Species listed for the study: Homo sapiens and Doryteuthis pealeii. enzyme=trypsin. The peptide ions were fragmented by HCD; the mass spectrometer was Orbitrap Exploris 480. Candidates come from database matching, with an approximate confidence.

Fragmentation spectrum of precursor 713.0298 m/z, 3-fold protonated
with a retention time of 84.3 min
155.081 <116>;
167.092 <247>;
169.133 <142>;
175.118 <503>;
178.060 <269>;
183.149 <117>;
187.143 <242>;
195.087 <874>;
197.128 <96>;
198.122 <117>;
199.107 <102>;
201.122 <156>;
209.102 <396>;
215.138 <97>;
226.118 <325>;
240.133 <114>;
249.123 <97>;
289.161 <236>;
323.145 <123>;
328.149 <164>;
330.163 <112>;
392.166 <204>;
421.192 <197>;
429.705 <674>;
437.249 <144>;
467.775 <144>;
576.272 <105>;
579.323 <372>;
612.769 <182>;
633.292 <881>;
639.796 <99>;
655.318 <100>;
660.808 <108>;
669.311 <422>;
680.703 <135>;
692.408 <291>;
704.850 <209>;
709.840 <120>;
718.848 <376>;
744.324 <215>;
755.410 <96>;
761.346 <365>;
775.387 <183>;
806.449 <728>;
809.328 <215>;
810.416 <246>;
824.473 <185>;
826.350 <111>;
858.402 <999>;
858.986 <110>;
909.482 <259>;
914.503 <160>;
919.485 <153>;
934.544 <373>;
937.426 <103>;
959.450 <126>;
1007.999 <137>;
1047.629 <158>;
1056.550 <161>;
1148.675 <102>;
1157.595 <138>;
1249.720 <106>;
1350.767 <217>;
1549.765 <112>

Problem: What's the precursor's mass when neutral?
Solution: Taking the proton mass 1.00728 off the m/z and then multiplying by 3 gives 2136.068 Da.

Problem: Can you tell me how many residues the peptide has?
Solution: Residue count: 19.

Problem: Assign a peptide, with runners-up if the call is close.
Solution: GHQS(+79.97)PTVTTTLKNLGALYR (secure)

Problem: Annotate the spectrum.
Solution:
- 167.092: a2
- 175.118: y1
- 195.087: b2
- 323.145: b3
- 392.166: b4-H3PO4
- 467.775: y8^2
- 579.323: y5
- 692.408: y6
- 806.449: y7
- 824.473: y15^2
- 858.986: y16-H3PO4^2
- 934.544: y8
- 1047.629: y9
- 1148.675: y10
- 1249.720: y11
- 1350.767: y12

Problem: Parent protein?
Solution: Isoform 2 of Kinesin light chain (P46825-2, Doryteuthis pealeii), residues 457 to 475; it is shared, with other genes numbering 1.